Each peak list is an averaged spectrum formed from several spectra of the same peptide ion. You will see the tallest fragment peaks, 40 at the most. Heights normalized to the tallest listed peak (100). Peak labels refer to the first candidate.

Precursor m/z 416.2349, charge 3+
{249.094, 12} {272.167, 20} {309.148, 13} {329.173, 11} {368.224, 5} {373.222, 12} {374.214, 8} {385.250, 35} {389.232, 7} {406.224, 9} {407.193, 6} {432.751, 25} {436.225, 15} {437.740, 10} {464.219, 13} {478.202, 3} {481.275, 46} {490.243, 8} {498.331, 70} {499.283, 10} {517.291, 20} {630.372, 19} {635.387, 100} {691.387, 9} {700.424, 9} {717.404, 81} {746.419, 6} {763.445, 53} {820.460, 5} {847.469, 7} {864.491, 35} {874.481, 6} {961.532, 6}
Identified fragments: 272.167: y2 | 385.250: y3 | 498.331: y4 | 635.387: y5 | 763.445: y6 | 864.491: y7 | 432.751: y7^2 | 481.275: y8^2 | 368.224: y3-NH3 | 746.419: y6-NH3 | 847.469: y7-NH3 | 464.219: internal PTQH
Suggested sequence: GDLPTQHILPR
Certainty: 0.99
Competing matches: none found
Modified residues: none
Chemical formula: C55H91N17O16
Bond coverage: 7 of 10

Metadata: The sample was obtained from Zea mays. Dissociation method: CID.